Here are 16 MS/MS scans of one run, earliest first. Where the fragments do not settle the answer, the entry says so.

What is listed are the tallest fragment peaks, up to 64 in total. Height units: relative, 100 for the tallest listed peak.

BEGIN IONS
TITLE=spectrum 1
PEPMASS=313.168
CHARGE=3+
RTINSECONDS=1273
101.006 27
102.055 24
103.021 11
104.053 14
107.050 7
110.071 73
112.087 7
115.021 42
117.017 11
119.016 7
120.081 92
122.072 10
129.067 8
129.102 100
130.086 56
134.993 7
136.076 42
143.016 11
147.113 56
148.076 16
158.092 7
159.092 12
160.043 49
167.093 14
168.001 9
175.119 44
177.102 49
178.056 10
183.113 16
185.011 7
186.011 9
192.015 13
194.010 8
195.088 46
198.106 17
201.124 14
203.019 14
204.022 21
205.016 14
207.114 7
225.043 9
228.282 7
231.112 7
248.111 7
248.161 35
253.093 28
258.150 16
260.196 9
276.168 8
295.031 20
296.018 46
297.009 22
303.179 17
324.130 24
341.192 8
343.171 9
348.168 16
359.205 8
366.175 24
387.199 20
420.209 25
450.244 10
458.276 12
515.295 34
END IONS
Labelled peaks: 175.12 y1 +R, 276.17 y2 +T, 359.21 y3 +T[-18.0106], 458.28 y4 +V, 515.30 y5 +G, 258.15 y5^2, 195.09 b2 +GH, 324.13 b3 +E, 158.09 y1-NH3, 341.19 y3-H2O, 167.09 a2, 348.17 HEV-H2O internal, 366.18 HEV internal, 102.06 immonium E, 110.07 immonium H, 112.09 immonium R-NH3
Shortlist: {"GHEVGVT[-18.0106]TR": 0.80, "GHEVGVTT[-18.0106]R": 0.10}
Measured neutral mass: 936.482 Da

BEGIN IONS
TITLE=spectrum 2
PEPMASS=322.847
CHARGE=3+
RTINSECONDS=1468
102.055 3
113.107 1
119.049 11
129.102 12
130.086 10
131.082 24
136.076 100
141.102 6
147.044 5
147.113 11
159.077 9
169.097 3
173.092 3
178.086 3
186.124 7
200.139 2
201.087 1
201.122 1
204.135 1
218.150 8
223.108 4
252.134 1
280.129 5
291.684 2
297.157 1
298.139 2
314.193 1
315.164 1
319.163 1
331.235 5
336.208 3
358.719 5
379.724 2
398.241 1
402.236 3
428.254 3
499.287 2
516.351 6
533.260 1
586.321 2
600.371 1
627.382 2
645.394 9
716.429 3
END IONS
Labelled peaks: 147.11 y1 +K, 218.15 y2 +A, 331.24 y3 +I, 516.35 y4 +K[+57.0215], 645.39 y5 +E, 716.43 y6 +A, 358.72 y6^2, 402.24 y7^2 +S, 129.10 y1-H2O, 130.09 y1-NH3, 200.14 y2-H2O, 201.12 y2-NH3, 627.38 y5-H2O, 314.19 y5-H2O^2, 223.11 a2, 131.08 SA-CO internal, 159.08 SA internal, 173.09 AE-CO internal, 201.09 AE internal, 297.16 EK[+57.0215]-H2O internal, 315.16 EK[+57.0215] internal, 428.25 EK[+57.0215]I internal, 499.29 AEK[+57.0215]I internal, 102.06 immonium E, 136.08 immonium Y
Shortlist: {"YSAEK[+57.0215]IAK": 0.75}
Measured neutral mass: 965.519 Da

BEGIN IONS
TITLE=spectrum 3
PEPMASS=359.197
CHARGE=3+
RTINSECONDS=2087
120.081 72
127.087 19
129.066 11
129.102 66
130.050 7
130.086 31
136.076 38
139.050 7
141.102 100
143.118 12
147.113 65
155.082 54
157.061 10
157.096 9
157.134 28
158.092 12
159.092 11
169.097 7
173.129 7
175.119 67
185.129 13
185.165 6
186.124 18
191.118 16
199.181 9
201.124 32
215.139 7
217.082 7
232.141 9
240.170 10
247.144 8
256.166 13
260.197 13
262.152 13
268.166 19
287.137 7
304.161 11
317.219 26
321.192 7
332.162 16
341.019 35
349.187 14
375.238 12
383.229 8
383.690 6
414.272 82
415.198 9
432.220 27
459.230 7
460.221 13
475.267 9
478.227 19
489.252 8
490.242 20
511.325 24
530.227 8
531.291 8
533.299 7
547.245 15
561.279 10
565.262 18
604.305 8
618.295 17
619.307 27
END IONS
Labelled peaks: 147.11 y1 +K, 260.20 y2 +I, 317.22 y3 +G, 414.27 y4 +P, 511.33 y5 +P, 256.17 y5^2, 349.19 b2 +K[+57.0215]Y, 478.23 b3 +E, 565.26 b4 +S, 129.10 y1-H2O, 130.09 y1-NH3, 332.16 b2-NH3, 460.22 b3-H2O, 321.19 a2, 268.17 PGI internal, 136.08 immonium Y
Shortlist: {"K[+57.0215]YESPPGIK": 0.75, "[+57.0215]-KYESPPGIK": 0.10}
Measured neutral mass: 1074.569 Da

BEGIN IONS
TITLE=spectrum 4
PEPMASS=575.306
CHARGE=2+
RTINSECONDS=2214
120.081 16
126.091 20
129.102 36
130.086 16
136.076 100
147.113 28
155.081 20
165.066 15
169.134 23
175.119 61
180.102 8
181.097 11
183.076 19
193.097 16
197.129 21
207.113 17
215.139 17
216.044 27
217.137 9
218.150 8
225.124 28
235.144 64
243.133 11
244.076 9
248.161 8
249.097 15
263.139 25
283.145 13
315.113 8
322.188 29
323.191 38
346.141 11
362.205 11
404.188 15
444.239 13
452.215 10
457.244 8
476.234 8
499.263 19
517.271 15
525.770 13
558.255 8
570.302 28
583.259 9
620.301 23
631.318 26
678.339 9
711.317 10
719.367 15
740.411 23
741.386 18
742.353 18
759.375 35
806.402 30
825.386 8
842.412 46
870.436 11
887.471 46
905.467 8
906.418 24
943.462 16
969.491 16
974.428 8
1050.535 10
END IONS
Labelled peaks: 147.11 y1 +K, 248.16 y2 +T, 362.21 y3 +N, 499.26 y4 +H, 570.30 y5 +A, 740.41 y6 +K[+42.0106], 887.47 y7 +F, 444.24 y7^2, 1050.54 y8 +Y, 525.77 y8^2, 263.14 b2 +VY, 129.10 y1-H2O, 130.09 y1-NH3, 235.14 a2, 120.08 immonium F, 126.09 immonium K(ac)-NH3, 136.08 immonium Y
Shortlist: {"VYFK[+42.0106]AHNTK": 0.90}
Calculated monoisotopic mass: 1148.5978 Da
Measured neutral mass: 1148.597 Da
Residues whose order the peaks leave open: none

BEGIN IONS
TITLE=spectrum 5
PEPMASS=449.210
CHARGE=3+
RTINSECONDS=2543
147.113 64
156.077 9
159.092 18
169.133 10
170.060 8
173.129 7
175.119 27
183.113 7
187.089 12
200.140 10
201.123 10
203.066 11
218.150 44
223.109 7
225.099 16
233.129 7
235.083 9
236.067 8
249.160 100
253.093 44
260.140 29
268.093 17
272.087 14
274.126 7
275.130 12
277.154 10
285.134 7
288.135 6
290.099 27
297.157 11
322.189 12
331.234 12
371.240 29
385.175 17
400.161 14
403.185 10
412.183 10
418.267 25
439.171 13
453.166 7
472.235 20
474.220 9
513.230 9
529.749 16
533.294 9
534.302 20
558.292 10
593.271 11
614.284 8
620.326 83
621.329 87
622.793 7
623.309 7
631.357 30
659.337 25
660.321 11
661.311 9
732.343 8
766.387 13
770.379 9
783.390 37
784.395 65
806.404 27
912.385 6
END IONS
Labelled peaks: 147.11 y1 +K, 558.29 y5, 659.34 y6 +T, 806.40 y7 +F, 472.24 y8^2 +H, 529.75 y9^2 +D, 622.79 y10^2 +W, 288.14 b2 +TW, 260.14 a2, 159.09 immonium W
Shortlist: {"TWDHFTDD[-18.0106]AKK": 0.40, "TWDHFTD[-18.0106]DAKK": 0.40, "TWDHFT[-18.0106]DDAKK": 0.10}
Measured neutral mass: 1344.608 Da

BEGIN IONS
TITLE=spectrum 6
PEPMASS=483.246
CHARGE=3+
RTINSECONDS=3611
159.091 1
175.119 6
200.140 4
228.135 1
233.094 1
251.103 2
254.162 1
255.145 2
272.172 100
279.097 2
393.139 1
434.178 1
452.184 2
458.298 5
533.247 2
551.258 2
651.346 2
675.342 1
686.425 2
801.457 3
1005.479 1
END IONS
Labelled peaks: 651.35 y6, 452.18 b4, 551.26 b5 +V, 200.14 y2-H2O, 434.18 b4-H2O, 533.25 b5-H2O
Shortlist: {"EGHQVMLAQSFAK isolated at M+2": 0.90}
Calculated monoisotopic mass: 1444.7133 Da
Measured neutral mass: 1446.716 Da (M+2 peak)
Residues whose order the peaks leave open: E1-Q4, M6-L7, A8-K13

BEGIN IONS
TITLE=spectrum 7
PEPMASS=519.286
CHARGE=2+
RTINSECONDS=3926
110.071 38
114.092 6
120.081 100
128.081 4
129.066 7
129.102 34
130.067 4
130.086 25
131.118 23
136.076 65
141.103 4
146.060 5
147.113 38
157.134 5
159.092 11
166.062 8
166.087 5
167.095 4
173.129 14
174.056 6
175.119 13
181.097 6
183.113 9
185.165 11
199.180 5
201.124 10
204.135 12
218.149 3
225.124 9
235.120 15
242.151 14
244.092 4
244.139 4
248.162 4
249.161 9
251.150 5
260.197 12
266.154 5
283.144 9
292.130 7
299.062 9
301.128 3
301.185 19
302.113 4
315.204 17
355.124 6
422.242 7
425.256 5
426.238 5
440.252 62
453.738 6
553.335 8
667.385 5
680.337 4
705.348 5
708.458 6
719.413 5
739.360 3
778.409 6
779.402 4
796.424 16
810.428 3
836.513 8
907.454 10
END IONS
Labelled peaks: 147.11 y1 +K, 440.25 y4 +PN[-17.0265]V, 553.34 y5 +L, 667.39 y6 +N, 796.42 y7 +E, 242.15 b2 +LQ, 129.10 y1-H2O, 130.09 y1-NH3, 422.24 y4-H2O, 778.41 y7-H2O, 779.40 y7-NH3, 907.45 y8-NH3, 453.74 y8-H2O^2, 225.12 b2-NH3
Shortlist: {"LQENLPN[-17.0265]VK": 0.70}
Measured neutral mass: 1036.557 Da

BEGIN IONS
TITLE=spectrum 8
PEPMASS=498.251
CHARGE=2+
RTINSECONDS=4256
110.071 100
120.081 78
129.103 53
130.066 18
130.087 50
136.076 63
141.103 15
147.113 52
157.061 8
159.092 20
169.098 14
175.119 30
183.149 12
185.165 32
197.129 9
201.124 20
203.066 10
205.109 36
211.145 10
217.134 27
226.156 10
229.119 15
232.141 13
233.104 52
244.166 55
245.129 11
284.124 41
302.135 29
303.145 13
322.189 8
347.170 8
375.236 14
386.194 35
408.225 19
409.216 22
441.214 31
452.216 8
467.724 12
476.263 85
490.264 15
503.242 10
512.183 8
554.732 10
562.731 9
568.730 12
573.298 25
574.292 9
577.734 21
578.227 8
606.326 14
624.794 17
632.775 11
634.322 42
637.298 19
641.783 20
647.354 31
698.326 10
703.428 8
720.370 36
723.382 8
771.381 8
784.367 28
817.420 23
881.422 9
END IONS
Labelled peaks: 175.12 y1 +R, 375.24 y3 +LS, 490.26 y4 +D, 637.30 y5 +M[+15.9949], 784.37 y6 +F, 881.42 y7 +P, 441.21 y7^2, 211.15 b2 +IP, 573.30 y5-CH4SO, 720.37 y6-CH4SO, 817.42 y7-CH4SO, 409.22 y7-CH4SO^2, 183.15 a2, 120.08 immonium F
Shortlist: {"IPFM[+15.9949]DLSR isolated at M+1": 0.85}
Calculated monoisotopic mass: 993.4954 Da
Measured neutral mass: 994.487 Da (M+1 peak)
Residues whose order the peaks leave open: L6-S7

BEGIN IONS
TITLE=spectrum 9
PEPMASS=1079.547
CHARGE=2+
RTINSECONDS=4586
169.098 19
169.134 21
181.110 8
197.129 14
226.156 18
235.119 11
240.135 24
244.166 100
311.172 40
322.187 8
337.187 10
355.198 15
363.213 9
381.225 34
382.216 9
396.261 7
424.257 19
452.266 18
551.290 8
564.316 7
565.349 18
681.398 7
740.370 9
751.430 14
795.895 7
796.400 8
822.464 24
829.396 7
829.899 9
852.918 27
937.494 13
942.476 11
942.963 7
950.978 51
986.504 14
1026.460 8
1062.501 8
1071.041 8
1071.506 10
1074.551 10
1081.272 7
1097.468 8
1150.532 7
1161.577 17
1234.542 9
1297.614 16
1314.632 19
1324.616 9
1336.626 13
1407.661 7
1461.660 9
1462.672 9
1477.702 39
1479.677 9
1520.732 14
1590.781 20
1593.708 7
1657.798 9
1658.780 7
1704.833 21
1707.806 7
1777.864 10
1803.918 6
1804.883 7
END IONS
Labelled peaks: 244.17 y2 +PK, 381.23 y3 +H, 452.27 y4 +A, 565.35 y5 +L, 751.43 y6 +W, 822.46 y7 +A, 937.49 y8 +D, 1074.55 y9 +H, 1161.58 y10 +S, 1314.63 y11 +H[+15.9949], 1477.70 y12 +Y, 1590.78 y13 +L, 795.90 y13^2, 1704.83 y14 +N, 852.92 y14^2, 1803.92 y15 +V, 950.98 y16^2 +P, 986.50 y17^2 +A, 355.20 b4, 681.40 b7 +VNL, 1336.63 b12, 1407.66 b13 +A, 1777.86 b16 +WLA, 226.16 y2-H2O, 363.21 y3-H2O, 1297.61 y11-NH3, 942.48 y16-NH3^2, 169.10 b2-H2O, 240.14 b3-H2O, 337.19 b4-H2O, 551.29 b6-NH3, 1071.04 prec-NH3^2, 169.13 PV-CO internal, 197.13 PV internal, 235.12 HP internal, 311.17 PVN internal, 322.19 LAH internal, 424.26 PVNL internal, 740.37 PVNLYH[+15.9949] internal, 796.40 y13^2+i
Shortlist: {"VSAPVNLYH[+15.9949]SHDAWLAHPK": 0.90}
Calculated monoisotopic mass: 2157.0756 Da
Measured neutral mass: 2157.079 Da
Residues whose order the peaks leave open: V1-S2, P18-K19

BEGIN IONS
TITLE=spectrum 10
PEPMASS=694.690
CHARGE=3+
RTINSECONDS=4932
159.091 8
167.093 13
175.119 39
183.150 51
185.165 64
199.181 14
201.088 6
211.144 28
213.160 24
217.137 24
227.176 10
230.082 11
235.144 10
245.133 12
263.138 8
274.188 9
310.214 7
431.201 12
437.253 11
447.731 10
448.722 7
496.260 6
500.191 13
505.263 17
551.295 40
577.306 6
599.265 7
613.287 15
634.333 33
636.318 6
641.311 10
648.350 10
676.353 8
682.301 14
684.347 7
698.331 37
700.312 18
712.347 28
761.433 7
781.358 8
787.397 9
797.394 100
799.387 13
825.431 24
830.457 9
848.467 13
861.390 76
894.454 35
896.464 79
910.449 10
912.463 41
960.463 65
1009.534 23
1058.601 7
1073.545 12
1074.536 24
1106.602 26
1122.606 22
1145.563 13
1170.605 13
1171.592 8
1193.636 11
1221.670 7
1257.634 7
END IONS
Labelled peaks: no ion series assigned
Shortlist: none found
Measured neutral mass: 2081.048 Da

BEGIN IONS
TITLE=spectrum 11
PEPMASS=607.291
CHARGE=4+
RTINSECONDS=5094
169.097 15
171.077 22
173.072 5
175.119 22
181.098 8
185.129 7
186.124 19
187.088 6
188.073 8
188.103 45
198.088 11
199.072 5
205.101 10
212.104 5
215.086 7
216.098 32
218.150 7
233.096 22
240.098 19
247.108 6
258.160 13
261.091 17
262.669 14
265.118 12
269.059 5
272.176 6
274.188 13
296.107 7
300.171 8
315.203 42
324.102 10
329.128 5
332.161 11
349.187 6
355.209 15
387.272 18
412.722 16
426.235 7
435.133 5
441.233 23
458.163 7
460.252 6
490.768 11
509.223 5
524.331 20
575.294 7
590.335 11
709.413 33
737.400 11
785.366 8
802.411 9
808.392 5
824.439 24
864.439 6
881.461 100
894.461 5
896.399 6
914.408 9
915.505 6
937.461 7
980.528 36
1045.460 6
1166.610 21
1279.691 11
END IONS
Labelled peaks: no ion series assigned
Shortlist: unidentified
Measured neutral mass: 2425.135 Da

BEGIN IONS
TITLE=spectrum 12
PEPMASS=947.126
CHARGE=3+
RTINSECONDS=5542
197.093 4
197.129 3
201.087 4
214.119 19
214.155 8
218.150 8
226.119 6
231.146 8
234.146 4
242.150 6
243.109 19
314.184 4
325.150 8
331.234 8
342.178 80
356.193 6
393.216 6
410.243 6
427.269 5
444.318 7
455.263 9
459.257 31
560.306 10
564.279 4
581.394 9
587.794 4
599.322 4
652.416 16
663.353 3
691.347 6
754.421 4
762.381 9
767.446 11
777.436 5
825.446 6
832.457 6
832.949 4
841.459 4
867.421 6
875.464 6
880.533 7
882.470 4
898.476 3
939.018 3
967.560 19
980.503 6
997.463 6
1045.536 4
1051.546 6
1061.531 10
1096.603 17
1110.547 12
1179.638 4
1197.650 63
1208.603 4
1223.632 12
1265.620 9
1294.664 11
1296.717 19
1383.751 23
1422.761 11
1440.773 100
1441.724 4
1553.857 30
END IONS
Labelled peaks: 234.15 y2 +SK, 459.26 y4 +PQ, 560.31 y5 +T, 691.35 y6 +M, 762.38 y7 +A, 875.46 y8 +L, 1061.53 y10 +GE, 1208.60 y11 +F, 1265.62 y12 +G, 825.45 b9, 882.47 b10 +G, 1045.54 b11 +Y, 587.79 b12^2 +E
Shortlist: {"TGVDKGPVAGYEAEAQGFGELAMTPQSK isolated at M+1": 0.90}
Calculated monoisotopic mass: 2837.3542 Da
Measured neutral mass: 2838.356 Da (M+1 peak)
Residues whose order the peaks leave open: T1-A9, A13-Q16, G19-E20, P25-Q26, S27-K28

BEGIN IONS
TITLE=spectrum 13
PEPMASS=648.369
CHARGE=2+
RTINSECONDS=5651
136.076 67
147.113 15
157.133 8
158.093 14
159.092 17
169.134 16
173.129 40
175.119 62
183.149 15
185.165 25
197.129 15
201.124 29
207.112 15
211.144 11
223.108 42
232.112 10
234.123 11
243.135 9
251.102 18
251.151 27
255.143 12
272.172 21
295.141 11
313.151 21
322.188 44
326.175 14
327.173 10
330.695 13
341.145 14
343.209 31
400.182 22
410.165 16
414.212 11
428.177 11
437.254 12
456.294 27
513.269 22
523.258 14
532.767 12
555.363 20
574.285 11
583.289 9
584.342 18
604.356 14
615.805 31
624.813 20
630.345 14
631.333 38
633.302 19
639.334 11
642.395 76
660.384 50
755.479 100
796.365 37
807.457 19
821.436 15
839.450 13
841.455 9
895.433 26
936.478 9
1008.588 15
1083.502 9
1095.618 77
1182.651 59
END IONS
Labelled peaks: 175.12 y1 +R, 272.17 y2 +P, 343.21 y3 +A, 456.29 y4 +I, 555.36 y5 +V, 642.40 y6 +S, 755.48 y7 +L, 1008.59 y10 +D[-18.0106]GV, 1095.62 y11 +S, 1182.65 y12 +S, 201.12 b2 +LS, 158.09 y1-NH3, 255.14 y2-NH3, 523.26 b6-H2O, 173.13 a2, 341.15 SD[-18.0106]GV internal
Shortlist: {"LSSD[-18.0106]GVLSVIAPR": 0.85}
Calculated monoisotopic mass: 1294.7245 Da
Measured neutral mass: 1294.723 Da
Residues whose order the peaks leave open: D4-V6

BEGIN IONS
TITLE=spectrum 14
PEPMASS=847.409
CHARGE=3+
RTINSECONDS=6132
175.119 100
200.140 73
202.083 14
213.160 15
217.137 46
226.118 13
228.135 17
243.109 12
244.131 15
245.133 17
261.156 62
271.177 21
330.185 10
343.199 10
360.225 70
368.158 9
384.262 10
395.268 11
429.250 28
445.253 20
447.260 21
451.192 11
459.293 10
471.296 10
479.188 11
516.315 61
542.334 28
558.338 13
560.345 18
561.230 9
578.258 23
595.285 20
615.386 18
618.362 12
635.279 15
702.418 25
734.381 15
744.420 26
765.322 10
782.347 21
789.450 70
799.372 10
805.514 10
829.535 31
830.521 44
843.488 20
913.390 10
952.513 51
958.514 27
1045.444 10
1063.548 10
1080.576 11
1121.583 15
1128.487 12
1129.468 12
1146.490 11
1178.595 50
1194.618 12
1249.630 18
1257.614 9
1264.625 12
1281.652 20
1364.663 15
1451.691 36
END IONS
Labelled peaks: 261.16 y2 +NK, 360.23 y3 +V, 459.29 y4 +V, 516.32 y5 +G, 615.39 y6 +V, 702.42 y7 +S, 789.45 y8 +S, 952.51 y9 +Y, 1080.58 y10 +Q, 1194.62 y11 +N, 1281.65 y12 +S, 228.14 b2 +NI, 595.29 b6, 799.37 b8 +GF, 1045.44 b10 +MD, 1146.49 b11 +T, 244.13 y2-NH3, 343.20 y3-NH3, 1063.55 y10-NH3, 1264.63 y12-NH3, 479.19 b5-NH3, 578.26 b6-NH3, 635.28 b7-NH3, 782.35 b8-NH3, 913.39 b9-NH3, 1128.49 b11-H2O, 1129.47 b11-NH3, 200.14 a2, 202.08 SN internal, 243.11 NQ internal, 368.16 D[-18.0106]GNV internal
Shortlist: {"NID[-18.0106]GNVGFMDTLSNQYSSVGVVNK": 0.85}
Calculated monoisotopic mass: 2539.2013 Da
Measured neutral mass: 2539.205 Da
Residues whose order the peaks leave open: N1-I2, D3-V6, G7-F8, M9-D10, N23-K24

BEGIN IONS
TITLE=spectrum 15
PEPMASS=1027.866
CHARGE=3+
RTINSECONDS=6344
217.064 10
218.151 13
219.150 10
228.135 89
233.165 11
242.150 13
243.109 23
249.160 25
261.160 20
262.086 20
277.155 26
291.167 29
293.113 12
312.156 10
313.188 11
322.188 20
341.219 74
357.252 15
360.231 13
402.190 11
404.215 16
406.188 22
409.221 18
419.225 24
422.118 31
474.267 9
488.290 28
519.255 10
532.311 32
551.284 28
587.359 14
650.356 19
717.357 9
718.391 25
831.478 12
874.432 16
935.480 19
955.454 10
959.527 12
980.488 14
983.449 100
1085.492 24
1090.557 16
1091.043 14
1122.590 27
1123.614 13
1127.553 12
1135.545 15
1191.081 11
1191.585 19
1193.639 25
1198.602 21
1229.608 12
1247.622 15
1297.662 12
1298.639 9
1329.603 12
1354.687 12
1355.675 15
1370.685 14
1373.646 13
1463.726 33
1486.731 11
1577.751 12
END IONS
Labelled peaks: 218.15 y2 +AK, 404.22 y4 +GE, 551.28 y5 +F, 650.36 y6 +V, 1229.61 y11, 1463.73 y13 +PH, 1577.75 y14 +N, 1090.56 y19^2, 1191.08 y21^2 +NS, 1247.62 y22^2 +I, 1370.69 y24^2 +FV, 228.14 b2 +NI, 341.22 b3 +L, 488.29 b4 +F, 587.36 b5 +V, 312.16 PDV internal, 360.23 LFV internal, 717.36 PDVYKN internal, 1191.59 y21^2+i
Shortlist: {"NILFVINSPDVYKNPHSDTYIVFGEAK isolated at M+1": 0.99}
Calculated monoisotopic mass: 3079.5655 Da
Measured neutral mass: 3080.576 Da (M+1 peak)
Residues whose order the peaks leave open: N1-I2, N7-S8, P9-K13, P15-H16, S17-I21, G24-E25, A26-K27

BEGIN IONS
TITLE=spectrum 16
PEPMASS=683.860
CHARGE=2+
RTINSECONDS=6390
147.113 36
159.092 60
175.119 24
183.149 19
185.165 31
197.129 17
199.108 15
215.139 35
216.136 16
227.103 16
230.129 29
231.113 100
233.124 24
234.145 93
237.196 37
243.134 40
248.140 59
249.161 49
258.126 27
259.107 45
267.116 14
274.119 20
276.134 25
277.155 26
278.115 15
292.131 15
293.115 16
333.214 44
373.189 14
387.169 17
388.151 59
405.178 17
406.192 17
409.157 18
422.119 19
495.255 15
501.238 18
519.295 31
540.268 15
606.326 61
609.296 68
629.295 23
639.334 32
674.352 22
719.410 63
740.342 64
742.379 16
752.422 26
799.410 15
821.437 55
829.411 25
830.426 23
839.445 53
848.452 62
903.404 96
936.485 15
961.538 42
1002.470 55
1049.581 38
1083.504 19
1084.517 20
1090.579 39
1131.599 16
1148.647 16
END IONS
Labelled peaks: 147.11 y1 +K, 234.15 y2 +S, 333.21 y3 +V, 519.30 y4 +W, 606.33 y5 +S, 719.41 y6 +L, 848.45 y7 +E, 961.54 y8 +L, 1090.58 y9 +E, 276.13 b2 +QF, 405.18 b3 +E, 216.14 y2-H2O, 258.13 b2-H2O, 259.11 b2-NH3, 387.17 b3-H2O, 388.15 b3-NH3, 501.24 b4-NH3, 629.30 b5-H2O, 742.38 b6-H2O, 829.41 b7-H2O, 248.14 a2, 674.35 prec-H2O^2, 215.14 EL-CO internal, 243.13 EL internal, 274.12 SW internal, 373.19 SWV internal, 159.09 immonium W
Shortlist: {"QFELELSWVSK isolated at M+1": 0.99}
Calculated monoisotopic mass: 1364.6976 Da
Measured neutral mass: 1365.705 Da (M+1 peak)
Residues whose order the peaks leave open: Q1-F2

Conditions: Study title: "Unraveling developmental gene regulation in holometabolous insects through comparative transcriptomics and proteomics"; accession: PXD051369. Sample source (organism): Bombyx mori. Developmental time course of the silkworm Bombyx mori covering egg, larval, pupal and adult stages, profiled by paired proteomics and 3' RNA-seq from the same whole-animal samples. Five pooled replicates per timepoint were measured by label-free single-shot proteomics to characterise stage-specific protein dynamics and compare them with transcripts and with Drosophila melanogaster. Digestion was done with trypsin. The fragmentation method was HCD, and the measurements were made on Orbitrap Exploris 480.